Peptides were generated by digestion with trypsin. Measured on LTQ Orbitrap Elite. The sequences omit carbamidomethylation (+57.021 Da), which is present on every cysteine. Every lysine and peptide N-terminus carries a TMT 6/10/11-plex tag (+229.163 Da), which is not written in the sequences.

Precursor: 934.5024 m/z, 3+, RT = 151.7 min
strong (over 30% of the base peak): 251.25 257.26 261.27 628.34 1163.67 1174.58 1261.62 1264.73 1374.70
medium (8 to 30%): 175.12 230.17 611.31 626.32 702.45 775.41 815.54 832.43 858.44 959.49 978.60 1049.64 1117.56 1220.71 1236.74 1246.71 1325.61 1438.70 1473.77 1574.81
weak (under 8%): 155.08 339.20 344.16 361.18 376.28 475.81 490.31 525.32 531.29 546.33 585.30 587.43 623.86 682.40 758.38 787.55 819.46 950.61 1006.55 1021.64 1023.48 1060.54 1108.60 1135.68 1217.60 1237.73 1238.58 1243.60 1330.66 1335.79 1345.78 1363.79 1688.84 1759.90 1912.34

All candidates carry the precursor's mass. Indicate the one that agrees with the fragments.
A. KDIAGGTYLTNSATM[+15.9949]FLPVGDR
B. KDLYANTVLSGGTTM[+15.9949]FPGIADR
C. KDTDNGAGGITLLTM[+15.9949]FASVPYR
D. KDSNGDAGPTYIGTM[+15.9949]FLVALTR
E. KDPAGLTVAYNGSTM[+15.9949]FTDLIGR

B
Compare the matched b and y ions: 5 for A, 19 for B, 3 for C, 3 for D and 3 for E.

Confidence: 98%
Interpreted peaks: 175.12 [y1] | 361.18 [y3] | 531.29 [y5] | 628.34 [y6] | 775.41 [y7] | 1023.48 [y9] | 1238.58 [y12] | 1325.61 [y13] | 1438.70 [y14] | 587.43 [b1] | 702.45 [b2] | 815.54 [b3] | 978.60 [b4] | 1049.64 [b5] | 525.32 [b5 2+] | 1163.67 [b6] | 1264.73 [b7] | 1363.79 [b8] | 682.40 [b8 2+] | 344.16 [y3-NH3] | 611.31 [y6-NH3] | 758.38 [y7-NH3] | 858.44 [y8-CH4SO] | 959.49 [y9-CH4SO] | 1060.54 [y10-CH4SO] | 1117.56 [y11-CH4SO] | 1174.58 [y12-CH4SO] | 1261.62 [y13-CH4SO] | 1374.70 [y14-CH4SO] | 1473.77 [y15-CH4SO] | 1574.81 [y16-CH4SO] | 1759.90 [y18-CH4SO] | 1246.71 [b7-H2O] | 623.86 [b7-H2O 2+] | 1345.78 [b8-H2O] | 787.55 [a3] | 950.61 [a4] | 1021.64 [a5] | 1335.79 [a8] | 339.20 [int(PGIA)] | 230.17 [tag ion]